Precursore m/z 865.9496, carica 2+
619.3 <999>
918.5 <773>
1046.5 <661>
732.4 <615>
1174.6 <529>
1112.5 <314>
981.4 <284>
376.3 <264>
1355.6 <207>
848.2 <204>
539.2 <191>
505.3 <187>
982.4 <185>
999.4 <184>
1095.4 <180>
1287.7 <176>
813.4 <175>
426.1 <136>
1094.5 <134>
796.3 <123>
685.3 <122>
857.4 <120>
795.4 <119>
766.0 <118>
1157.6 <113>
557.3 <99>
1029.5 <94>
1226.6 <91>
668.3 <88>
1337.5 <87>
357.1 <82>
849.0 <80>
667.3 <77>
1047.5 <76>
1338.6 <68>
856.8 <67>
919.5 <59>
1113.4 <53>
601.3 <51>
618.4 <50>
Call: EANELQQWINEK[TMT6plex]
Certainty: confident
Lower-ranked matches: none found
Modified residues: a TMT 6/10/11-plex tag on K12
Calculated mass: 1729.8838 Da
Species: Homo sapiens
Measured neutral mass: 1729.885 Da
Order taken from the database: E1-A2, N3-E4
Marked peaks:
619.3 <999> = y3
918.5 <773> = y5
1046.5 <661> = y6
732.4 <615> = y4
1174.6 <529> = y7
1112.5 <314> = b9
981.4 <284> = b8-H2O
376.3 <264> = y1
1355.6 <207> = b11
848.2 <204> = unassigned
539.2 <191> = b5-H2O
505.3 <187> = y2
982.4 <185> = unassigned
999.4 <184> = b8
1095.4 <180> = b9-NH3
1287.7 <176> = y8
813.4 <175> = b7
426.1 <136> = b4-H2O
1094.5 <134> = b9-H2O
796.3 <123> = b7-NH3
685.3 <122> = b6
857.4 <120> = unassigned
795.4 <119> = b7-H2O
766.0 <118> = y10++
1157.6 <113> = y7-NH3
557.3 <99> = b5
1029.5 <94> = y6-NH3
1226.6 <91> = b10
668.3 <88> = b6-NH3
1337.5 <87> = b11-H2O
357.1 <82> = unassigned
849.0 <80> = unassigned
667.3 <77> = b6-H2O
1047.5 <76> = y6 M+1
1338.6 <68> = unassigned
856.8 <67> = prec-H2O++
919.5 <59> = y5 M+1
1113.4 <53> = b9 M+1
601.3 <51> = y3-H2O
618.4 <50> = unassigned

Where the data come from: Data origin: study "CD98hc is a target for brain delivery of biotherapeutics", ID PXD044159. The origin of the sample is Homo sapiens. Digest: trypsin. Acquisition: CID on Orbitrap Fusion. Fragment tolerance: 0.5 m/z.